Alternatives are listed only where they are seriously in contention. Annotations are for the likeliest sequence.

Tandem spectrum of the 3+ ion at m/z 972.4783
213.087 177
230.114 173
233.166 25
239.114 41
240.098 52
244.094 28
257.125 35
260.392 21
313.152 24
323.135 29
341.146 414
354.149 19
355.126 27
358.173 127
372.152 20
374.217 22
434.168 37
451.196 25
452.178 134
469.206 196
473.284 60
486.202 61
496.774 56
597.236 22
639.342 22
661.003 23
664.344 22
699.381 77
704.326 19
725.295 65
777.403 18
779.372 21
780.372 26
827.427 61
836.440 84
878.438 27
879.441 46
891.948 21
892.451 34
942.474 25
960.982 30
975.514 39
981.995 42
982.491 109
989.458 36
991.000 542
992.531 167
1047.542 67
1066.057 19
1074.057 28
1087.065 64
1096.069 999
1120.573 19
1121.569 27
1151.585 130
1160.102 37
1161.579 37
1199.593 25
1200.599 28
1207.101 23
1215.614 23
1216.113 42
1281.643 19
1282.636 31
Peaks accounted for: y3 +AQR = 374.217; y4 +V = 473.284; y6 +PE = 699.381; y7 +H = 836.440; y8^2 +R = 496.774; y11^2 +VAD = 639.342; y14^2 +TFQ = 827.427; y15^2 +E = 891.948; y16^2 +T = 942.474; y17^2 +P = 991.000; y18^2 +I = 1047.542; y19^2 +P = 1096.069; y20^2 +Q = 1160.102; y22^2 +DQ = 1281.643; b3 +C(pyrocam)LP = 354.149; b5 +DQ = 597.236; b6 +Q = 725.295; y8-NH3 = 975.514; y10-NH3 = 1161.579; y17-H2O^2 = 981.995; y17-NH3^2 = 982.491; y19-H2O^2 = 1087.065; y20-NH3^2 = 1151.585; y21-NH3^2 = 1215.614; int. PD = 213.087; int. DQ = 244.094; int. QQ = 257.125; int. PDQ = 341.146; int. DQQ = 372.152; int. PDQQ = 469.206; int. PTETFQ = 704.326; y15^2 isotope = 892.451; y21-NH3^2 isotope = 1216.113
Assignment: C(pyrocam)LPDQQPIPTETFQVADRHPEVAQR 70%

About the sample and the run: Organism(s): Homo sapiens. Conditions of this sample: strain: MDA-MB-231; material: conditioned medium (secretome); health: breast cancer; time: 48 h conditioning. Protease for the digest: trypsin. Instrument used: Q Exactive HF.